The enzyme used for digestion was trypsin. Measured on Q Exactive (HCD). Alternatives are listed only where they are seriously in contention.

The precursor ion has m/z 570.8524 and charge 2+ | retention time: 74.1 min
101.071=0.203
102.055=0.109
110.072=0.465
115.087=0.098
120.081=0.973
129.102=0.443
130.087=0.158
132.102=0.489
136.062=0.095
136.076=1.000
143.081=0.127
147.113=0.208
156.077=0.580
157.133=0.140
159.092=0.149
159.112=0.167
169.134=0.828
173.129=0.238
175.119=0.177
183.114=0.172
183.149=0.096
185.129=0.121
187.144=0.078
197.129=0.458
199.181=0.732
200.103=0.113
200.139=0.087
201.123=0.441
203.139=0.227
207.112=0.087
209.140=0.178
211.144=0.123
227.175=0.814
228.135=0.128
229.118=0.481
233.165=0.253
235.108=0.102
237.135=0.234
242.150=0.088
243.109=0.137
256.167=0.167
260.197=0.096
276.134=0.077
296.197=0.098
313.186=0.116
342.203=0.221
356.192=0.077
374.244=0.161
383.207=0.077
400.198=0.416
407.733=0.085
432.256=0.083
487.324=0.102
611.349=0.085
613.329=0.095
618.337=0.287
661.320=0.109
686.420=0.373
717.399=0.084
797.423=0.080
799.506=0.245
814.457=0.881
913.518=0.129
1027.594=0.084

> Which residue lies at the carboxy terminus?
K, that is, lysine.

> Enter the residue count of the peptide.
Residue count: 10.

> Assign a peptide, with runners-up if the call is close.
LDILAQLNLK, very high

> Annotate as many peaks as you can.
229.118 is b2+ | 129.102 is y1-H2O+ | 201.123 is a2+ | 686.420 is y6+ | 799.506 is y7+ | 342.203 is b3+ | 147.113 is y1+ | 101.071 is Q immonium | 374.244 is y3+ | 130.087 is y1-NH3+ | 487.324 is y4+ | 260.197 is y2+

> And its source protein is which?
RecQ-like DNA helicase Blm (Blm, Q9VGI8), residues 909 to 918.